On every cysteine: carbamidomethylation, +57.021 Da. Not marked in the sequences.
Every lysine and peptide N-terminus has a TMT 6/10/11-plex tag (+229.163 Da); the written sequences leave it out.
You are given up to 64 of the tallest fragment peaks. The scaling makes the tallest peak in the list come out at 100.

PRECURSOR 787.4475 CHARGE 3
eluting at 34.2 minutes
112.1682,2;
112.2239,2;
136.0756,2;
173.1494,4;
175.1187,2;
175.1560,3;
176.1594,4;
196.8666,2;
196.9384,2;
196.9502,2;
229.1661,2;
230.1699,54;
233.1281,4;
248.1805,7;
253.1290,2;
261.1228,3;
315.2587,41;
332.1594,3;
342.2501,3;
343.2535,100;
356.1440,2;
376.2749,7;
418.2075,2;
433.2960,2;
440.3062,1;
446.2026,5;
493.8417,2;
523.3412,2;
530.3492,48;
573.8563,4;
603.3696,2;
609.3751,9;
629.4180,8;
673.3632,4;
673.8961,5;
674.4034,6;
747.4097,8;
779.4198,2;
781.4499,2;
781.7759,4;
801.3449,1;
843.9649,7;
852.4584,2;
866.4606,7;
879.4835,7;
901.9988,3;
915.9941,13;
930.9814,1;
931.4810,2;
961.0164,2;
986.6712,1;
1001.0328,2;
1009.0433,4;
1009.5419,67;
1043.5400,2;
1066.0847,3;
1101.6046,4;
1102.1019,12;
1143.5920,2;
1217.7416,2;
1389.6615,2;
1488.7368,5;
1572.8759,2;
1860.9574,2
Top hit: IPYANPEEACKVPGK (almost certain)
Modifications: only the fixed ones; Molecular formula: C98[13C]12H177N22[15N]3O29S; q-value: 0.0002; Neutral mass: 2359.321 Da
Peak annotations: 376.27 -> y1 | 433.30 -> y2 | 530.35 -> y3 | 629.42 -> y4 | 986.67 -> y5 | 493.84 -> y5 2+ | 573.86 -> y6 2+ | 1217.74 -> y7 | 609.38 -> y7 2+ | 673.90 -> y8 2+ | 1572.88 -> y10 | 843.96 -> y11 2+ | 879.48 -> y12 2+ | 961.02 -> y13 2+ | 1009.54 -> y14 2+ | 673.36 -> y14 3+ | 343.25 -> b1 | 440.31 -> b2 | 603.37 -> b3 | 674.40 -> b4 | 1143.59 -> b8 | 866.46 -> b11 2+ | 915.99 -> b12 2+ | 1001.03 -> y14-NH3 2+ | 315.26 -> a1 | 781.78 -> p-NH3 3+ | 233.13 -> int(PY-CO) | 261.12 -> int(PY) | 332.16 -> int(PYA) | 356.14 -> int(PEE) | 446.20 -> int(PYAN) | 136.08 -> imm Y | 230.17 -> tag ion

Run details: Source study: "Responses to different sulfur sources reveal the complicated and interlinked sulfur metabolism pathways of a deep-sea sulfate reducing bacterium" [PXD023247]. The sample was obtained from Oceanidesulfovibrio marinus. Experimental condition: run type: fraction series; strain: CS1; material: cells. The proteins had been digested by trypsin. Recorded with HCD fragmentation (instrument: Q Exactive Plus).